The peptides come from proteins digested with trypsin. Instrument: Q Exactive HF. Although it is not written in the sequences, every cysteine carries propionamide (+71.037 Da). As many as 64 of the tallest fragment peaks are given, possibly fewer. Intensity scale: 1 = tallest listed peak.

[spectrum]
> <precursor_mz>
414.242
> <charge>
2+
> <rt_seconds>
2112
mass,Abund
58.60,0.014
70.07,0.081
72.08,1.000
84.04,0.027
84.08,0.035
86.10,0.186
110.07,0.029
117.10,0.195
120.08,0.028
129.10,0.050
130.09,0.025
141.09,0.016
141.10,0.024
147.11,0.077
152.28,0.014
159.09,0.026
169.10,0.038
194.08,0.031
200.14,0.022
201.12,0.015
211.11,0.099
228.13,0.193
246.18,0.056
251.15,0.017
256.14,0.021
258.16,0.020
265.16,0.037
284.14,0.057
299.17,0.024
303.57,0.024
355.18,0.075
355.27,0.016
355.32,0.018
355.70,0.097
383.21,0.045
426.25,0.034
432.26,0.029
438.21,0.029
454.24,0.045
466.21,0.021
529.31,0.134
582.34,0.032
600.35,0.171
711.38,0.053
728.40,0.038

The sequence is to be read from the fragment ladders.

The precursor is at m/z 414.242, its charge is 2+, and its neutral mass is 826.469 Da.

The y-ion series, read from the C-terminus, with a start of 19.018 (water plus a proton):
y1 147.11: +128.09 = K
y2 246.18: +99.07 = V
y3 432.26: +186.08 = W
y4 529.31: +97.05 = P
y5 600.35: +71.04 = A
y6 728.40: +128.05 = Q
The gap from the last y ion to the whole peptide (MH+) is 99.08, which corresponds to V

From a start of one proton (1.007), the b ions read from the N-terminal end:
b2 228.13: +227.12 = a gap (could be A + R, or L/I + N, or Q + V, in either order)
b3 299.17: +71.04 = A

The matching peptide is VQAPWVK; 826.470 Da is its calculated mass.

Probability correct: 0.99
What each peak is:
m/z 147.11: y1
m/z 246.18: y2
m/z 432.26: y3
m/z 529.31: y4
m/z 265.16: y4 2+
m/z 600.35: y5
m/z 728.40: y6
m/z 228.13: b2
m/z 299.17: b3
m/z 129.10: y1-H2O
m/z 130.09: y1-NH3
m/z 711.38: y6-NH3
m/z 211.11: b2-NH3
m/z 200.14: a2
m/z 141.10: int(AP-CO)
m/z 169.10: int(AP)
m/z 256.14: int(PW-CO)
m/z 284.14: int(PW)
m/z 355.18: int(APW)
m/z 383.21: int(PWV)
m/z 454.24: int(APWV)
m/z 70.07: Imm-P
m/z 72.08: Imm-V
m/z 84.04: Imm-Q-NH3
m/z 84.08: Imm-K-NH3
m/z 159.09: Imm-W